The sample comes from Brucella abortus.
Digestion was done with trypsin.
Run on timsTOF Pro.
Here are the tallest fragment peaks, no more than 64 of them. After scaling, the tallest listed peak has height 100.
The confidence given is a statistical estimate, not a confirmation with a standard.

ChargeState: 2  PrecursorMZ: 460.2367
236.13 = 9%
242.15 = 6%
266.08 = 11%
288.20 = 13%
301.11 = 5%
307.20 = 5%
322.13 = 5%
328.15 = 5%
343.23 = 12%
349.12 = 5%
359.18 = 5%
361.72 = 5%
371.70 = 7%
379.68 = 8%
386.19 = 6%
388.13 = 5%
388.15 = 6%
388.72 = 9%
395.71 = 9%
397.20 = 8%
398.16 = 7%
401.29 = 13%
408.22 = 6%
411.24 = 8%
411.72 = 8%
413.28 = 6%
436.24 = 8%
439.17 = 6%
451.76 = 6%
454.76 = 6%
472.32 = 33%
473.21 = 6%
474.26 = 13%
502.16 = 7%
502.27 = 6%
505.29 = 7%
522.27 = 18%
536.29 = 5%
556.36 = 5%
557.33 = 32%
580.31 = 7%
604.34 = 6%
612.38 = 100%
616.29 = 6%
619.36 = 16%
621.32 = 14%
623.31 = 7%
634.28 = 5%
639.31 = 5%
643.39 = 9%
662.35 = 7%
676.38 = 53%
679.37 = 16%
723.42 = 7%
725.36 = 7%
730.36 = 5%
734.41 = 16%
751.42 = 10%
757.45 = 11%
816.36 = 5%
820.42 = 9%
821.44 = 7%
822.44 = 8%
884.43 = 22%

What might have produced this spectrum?
DQGM[Oxidation]AILR
Confidence: 99%

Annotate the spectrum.
y2 288.20, b3 301.11, y3 401.29, y4 472.32, b5-NH3 502.16, y6-CH4SO 612.38, y5 619.36, y6 676.38

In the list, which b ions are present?
b3.

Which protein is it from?
Large ribosomal subunit protein uL2 (rplB, Q57CR1), residues 168 to 175.

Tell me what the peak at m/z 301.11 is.
Ion: b3. m/z: 301.11. Corresponds to the first 3 residues (DQG), charge 1+.